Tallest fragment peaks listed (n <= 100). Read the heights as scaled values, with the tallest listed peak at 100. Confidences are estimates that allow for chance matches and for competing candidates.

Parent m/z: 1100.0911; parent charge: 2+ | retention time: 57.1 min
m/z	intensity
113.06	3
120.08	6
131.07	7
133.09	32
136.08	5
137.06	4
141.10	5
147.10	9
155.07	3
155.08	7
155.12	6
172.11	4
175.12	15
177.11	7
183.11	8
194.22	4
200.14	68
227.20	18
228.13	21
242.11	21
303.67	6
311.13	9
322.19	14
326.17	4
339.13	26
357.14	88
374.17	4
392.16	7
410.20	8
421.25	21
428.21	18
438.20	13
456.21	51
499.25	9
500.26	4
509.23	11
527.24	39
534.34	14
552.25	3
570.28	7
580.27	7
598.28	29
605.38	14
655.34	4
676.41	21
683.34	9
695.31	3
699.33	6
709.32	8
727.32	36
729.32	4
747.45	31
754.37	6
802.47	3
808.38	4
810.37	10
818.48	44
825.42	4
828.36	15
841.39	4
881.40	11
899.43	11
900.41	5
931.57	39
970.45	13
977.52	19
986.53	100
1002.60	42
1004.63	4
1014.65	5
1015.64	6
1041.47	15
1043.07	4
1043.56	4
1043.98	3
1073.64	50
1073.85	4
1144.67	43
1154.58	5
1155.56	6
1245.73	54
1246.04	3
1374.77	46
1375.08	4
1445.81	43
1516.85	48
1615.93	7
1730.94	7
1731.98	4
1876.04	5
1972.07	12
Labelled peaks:
175.12 → y1 +R
322.19 → y2 +F
421.25 → y3 +V
534.34 → y4 +I
605.38 → y5 +A
676.41 → y6 +A
747.45 → y7 +A
818.48 → y8 +A
931.57 → y9 +L
1002.60 → y10 +A
1073.64 → y11 +A
1144.67 → y12 +A
1245.73 → y13 +T
1374.77 → y14 +E
1445.81 → y15 +A
1516.85 → y16 +A
1615.93 → y17 +V
1730.94 → y18 +D
1972.07 → y21 +PGS
986.53 → y21^2
1043.07 → y22^2 +I
228.13 → b2 +NI
683.34 → b7
754.37 → b8 +A
825.42 → b9 +A
977.52 → y21-H2O^2
808.38 → b9-NH3
200.14 → a2
655.34 → a7
155.08 → int(PG)
242.11 → int(PGS)
357.14 → int(PGSD)
456.21 → int(PGSDV)
527.24 → int(PGSDVA)
120.08 → imm(F)
Suggested sequence: NIPGSDVAAETAAALAAAAIVFR
Confidence in the match: 0.99
PTMs: none; Calculated mass: 2198.1695 Da; Intensity explained: 68%; Bonds covered: 20 of 22; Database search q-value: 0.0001; Order not fixed by the main ion series: P3-S5

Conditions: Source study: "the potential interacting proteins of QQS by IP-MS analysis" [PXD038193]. Organism of origin: Arabidopsis thaliana. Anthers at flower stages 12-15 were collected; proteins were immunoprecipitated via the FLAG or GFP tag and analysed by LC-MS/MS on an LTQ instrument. Sample conditions: material: anthers; time: flower stage 12-15; genotype: QQS overexpression (35S:QQS-Flag); extract: anti-FLAG immunoprecipitation. Proteins were subjected to digestion with trypsin. Mass spectrometer LTQ, fragmentation HCD.